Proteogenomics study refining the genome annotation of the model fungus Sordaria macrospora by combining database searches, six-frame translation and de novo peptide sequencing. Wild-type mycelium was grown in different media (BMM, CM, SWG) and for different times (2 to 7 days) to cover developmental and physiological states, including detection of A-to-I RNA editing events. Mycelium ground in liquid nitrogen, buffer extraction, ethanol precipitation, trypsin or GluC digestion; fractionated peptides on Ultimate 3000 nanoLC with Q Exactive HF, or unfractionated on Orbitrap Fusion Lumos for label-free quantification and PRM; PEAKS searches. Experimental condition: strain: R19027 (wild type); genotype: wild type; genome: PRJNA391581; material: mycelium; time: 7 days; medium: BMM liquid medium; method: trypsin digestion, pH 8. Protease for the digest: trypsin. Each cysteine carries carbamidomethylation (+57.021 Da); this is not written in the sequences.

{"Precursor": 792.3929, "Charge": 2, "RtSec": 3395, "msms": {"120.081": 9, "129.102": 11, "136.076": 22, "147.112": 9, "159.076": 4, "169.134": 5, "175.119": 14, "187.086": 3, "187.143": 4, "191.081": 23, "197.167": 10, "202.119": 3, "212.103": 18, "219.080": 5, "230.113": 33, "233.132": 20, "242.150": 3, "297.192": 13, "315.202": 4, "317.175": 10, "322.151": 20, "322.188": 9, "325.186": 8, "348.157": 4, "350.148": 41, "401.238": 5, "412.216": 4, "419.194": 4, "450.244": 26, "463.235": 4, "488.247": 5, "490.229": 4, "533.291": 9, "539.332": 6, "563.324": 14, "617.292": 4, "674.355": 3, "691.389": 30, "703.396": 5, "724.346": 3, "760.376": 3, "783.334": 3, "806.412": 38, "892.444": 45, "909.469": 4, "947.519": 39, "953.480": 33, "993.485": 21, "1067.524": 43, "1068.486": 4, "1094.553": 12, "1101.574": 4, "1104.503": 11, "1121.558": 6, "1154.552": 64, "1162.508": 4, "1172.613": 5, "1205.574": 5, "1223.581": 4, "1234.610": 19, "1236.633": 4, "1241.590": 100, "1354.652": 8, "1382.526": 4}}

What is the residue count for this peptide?
Its length is 14 residues.

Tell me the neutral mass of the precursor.
Subtract 1.00728 from the m/z and multiply the result by 2: 1582.771 Da.

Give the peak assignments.
* 175.12 = y1 +R
* 322.19 = y2 +F
* 450.24 = y3 +Q
* 563.32 = y4 +I
* 691.39 = y5 +Q
* 806.41 = y6 +D
* 953.48 = y7 +F
* 1067.52 = y8 +N
* 1154.55 = y9 +S
* 1241.59 = y10 +S
* 1354.65 = y11 +L
* 230.11 = b3 +AGT
* 674.36 = y5-17
* 1223.58 = y10-18
* 212.10 = b3-18
* 325.19 = b4-18
* 412.22 = b5-18
* 202.12 = a3
* 159.08 = int. GT
* 242.15 = int. QI
* 120.08 = imm(F)

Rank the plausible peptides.
AGTLSSNFDQIQFR (confidence 0.99)
Another precursor seems to contribute: SLM[Oxidation]AAM[Oxidation]PFAVIGSEK [z=2] - y1 147.11, b3 348.16, b4 419.19, b5 490.23, y5 533.29, y7 703.40, y9 947.52, y10 1094.55, y12 1236.63